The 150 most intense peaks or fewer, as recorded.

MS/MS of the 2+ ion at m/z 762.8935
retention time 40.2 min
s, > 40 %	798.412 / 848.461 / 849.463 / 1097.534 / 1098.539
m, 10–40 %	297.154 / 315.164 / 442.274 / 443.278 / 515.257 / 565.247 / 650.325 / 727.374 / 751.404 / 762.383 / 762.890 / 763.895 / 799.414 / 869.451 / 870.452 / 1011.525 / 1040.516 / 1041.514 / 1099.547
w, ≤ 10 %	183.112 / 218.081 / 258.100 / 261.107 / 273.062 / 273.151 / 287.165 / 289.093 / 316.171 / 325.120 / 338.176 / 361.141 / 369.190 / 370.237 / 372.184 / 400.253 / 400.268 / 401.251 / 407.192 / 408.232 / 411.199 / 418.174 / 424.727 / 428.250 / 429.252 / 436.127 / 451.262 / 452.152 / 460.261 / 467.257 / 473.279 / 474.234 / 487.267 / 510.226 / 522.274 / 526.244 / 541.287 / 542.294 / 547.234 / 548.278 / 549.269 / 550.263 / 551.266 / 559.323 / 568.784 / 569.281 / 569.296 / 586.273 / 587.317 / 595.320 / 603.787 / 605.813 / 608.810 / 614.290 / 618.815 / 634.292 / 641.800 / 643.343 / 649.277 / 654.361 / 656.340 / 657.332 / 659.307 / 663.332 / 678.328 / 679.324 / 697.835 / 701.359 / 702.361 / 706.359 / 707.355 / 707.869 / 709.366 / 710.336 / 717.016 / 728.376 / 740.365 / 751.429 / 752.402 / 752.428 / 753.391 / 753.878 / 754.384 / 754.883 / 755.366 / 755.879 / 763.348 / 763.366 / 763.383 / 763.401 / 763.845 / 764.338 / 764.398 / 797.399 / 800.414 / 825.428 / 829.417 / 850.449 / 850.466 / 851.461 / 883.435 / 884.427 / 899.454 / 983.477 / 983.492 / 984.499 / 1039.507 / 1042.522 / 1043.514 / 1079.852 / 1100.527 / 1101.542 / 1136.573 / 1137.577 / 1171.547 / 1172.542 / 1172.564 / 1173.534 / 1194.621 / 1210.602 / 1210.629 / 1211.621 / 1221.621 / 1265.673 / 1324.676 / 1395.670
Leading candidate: ISNIGGNAPSYIYR
Chance of being right: 99%
Modifications: none
Cleavages seen: 11 of 13
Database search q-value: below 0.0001
Source protein: Translation initiation factor eIF2B subunit beta (EIF2B2, P49770)
Location: 325-338
Protein's organism: Homo sapiens
Peak assignments: 338.176 y2; 451.262 y3; 701.359 y5; 798.412 y6; 869.451 y7; 983.492 y8; 1040.516 y9; 1097.534 y10; 549.269 y10²⁺; 1210.629 y11; 605.813 y11²⁺; 1324.676 y12; 706.359 y13²⁺; 315.164 b3; 428.250 b4; 542.294 b6; 656.340 b7; 727.374 b8; 697.835 y13-NH3²⁺; 183.112 b2-H2O; 297.154 b3-H2O; 467.257 b5-H2O; 709.366 b8-H2O; 710.336 b8-NH3; 400.253 a4; 753.878 precursor-H2O²⁺; 754.384 precursor-NH3²⁺; 762.890 precursor²⁺; 372.184 int SNIG; 429.252 b4 isotope; 702.361 y5 isotope; 728.376 b8 isotope; 754.883 precursor-NH3²⁺ isotope; 799.414 y6 isotope; 800.414 y6 2nd isotope; 870.452 y7 isotope; 1041.514 y9 isotope; 1042.522 y9 2nd isotope; 1098.539 y10 isotope; 1099.547 y10 2nd isotope

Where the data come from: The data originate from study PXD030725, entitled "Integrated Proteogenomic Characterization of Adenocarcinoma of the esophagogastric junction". Taxon: Homo sapiens. Sample conditions: material: esophagogastric junction tissue. The sample was digested using trypsin. Which instrument? autoflex.